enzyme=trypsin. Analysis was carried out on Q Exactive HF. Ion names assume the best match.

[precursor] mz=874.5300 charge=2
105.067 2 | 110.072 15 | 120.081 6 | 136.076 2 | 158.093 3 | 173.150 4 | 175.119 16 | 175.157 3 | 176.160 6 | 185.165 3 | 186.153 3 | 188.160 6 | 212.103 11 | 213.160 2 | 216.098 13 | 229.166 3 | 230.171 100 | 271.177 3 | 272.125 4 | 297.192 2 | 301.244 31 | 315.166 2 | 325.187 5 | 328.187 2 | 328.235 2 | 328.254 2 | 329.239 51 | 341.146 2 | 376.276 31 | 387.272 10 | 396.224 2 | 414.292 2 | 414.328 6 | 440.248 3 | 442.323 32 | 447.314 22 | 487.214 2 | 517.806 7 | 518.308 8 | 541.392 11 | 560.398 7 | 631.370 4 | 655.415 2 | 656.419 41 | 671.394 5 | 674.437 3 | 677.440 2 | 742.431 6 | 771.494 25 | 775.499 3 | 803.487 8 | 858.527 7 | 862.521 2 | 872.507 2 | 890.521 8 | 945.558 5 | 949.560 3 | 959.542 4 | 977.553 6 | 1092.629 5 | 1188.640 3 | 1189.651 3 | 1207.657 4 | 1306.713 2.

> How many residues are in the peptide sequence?
A total of 12 residues.

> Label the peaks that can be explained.
  120.081 imm. F
  185.165 internal-IV-CO
  212.103 internal-PN
  213.160 internal-IV
  230.171 whole tag
  272.125 internal-SSP
  301.244 a1
  325.187 internal-PNI
  328.187 internal-IVD
  329.239 b1
  376.276 y1
  396.224 internal-PNIA
  414.328 a2
  442.323 b2
  447.314 y2
  541.392 b3
  560.398 y3
  656.419 b4
  674.437 y4
  771.494 y5
  803.487 b5
  858.527 y6
  862.521 a6
  872.507 b6-H2O
  890.521 b6
  945.558 y7
  949.560 a7
  959.542 b7-H2O
  977.553 b7
  1092.629 y8
  1188.640 b9
  1189.651 y9-H2O
  1207.657 y9
  1306.713 y10

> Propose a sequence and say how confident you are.
* [TMT6plex]-VIVDFSSPNIAK[TMT6plex] (fairly confident)

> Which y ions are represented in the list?
y1, y2, y3, y4, y5, y6, y7, y8, y9 and y10.